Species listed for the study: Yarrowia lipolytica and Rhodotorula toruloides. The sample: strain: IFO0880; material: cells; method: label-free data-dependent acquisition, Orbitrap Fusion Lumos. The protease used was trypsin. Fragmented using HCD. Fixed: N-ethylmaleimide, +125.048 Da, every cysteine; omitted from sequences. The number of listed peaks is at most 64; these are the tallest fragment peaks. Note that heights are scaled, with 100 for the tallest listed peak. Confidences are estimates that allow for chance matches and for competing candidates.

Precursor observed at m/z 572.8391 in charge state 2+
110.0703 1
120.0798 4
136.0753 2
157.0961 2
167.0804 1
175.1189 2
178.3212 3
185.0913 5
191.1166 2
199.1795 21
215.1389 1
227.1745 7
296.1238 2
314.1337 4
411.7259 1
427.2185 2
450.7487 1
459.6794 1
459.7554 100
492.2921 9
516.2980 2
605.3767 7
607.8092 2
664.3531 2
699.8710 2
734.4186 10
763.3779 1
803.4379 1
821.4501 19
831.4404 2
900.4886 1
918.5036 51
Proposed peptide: LLPSELGFLR
Confidence in the match: 99%
Other contenders: -
Formula: C54H89N13O14 | Theoretical neutral mass: 1143.6652 Da | Error: -1.4 ppm | Matched intensity: 93% | Observed mass: 1143.664 Da | Cleavage: one end was not made by the enzyme | Residues the ladder does not order: G7-L9
Peak labels: 120.0798 [F immonium]; 157.0961 [int PS-CO]; 167.0804 [int PS-H2O]; 175.1189 [y1]; 185.0913 [int PS]; 199.1795 [a2]; 227.1745 [b2]; 296.1238 [int PSE-H2O]; 314.1337 [int PSE]; 427.2185 [int LPSE]; 450.7487 [y8-H2O(2+)]; 459.7554 [y8(2+)]; 492.2921 [y4]; 516.2980 [y9(2+)]; 605.3767 [y5]; 734.4186 [y6]; 803.4379 [y7-H2O]; 821.4501 [y7]; 900.4886 [y8-H2O]; 918.5036 [y8]